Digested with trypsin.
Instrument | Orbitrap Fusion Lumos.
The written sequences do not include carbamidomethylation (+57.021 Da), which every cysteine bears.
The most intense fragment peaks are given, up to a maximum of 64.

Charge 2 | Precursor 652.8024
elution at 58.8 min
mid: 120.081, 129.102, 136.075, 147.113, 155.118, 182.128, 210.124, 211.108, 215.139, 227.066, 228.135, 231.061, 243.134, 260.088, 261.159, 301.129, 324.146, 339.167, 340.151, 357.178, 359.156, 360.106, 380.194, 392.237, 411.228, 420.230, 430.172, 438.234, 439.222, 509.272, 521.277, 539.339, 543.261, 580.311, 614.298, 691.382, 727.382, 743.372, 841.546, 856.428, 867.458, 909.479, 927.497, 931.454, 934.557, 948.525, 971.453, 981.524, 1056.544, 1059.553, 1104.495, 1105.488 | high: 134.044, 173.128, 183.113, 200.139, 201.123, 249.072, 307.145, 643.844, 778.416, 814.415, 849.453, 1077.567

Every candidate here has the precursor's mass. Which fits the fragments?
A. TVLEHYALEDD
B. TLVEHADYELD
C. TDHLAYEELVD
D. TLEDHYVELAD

A, which is TVLEHYALEDD.

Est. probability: 0.99
What each peak is:
173.13	a2+
249.07	y2+
814.42	b7+
183.11	b2-H2O+
201.12	b2+
134.04	y1+
927.50	b8+
743.37	b6+
580.31	b5+
1056.54	b9+
380.19	LEH internal
543.26	LEHY internal
136.08	immonium Y
231.06	y2-H2O+
1104.50	y9+
430.17	EHY internal
909.48	b8-H2O+
360.11	y3-H2O+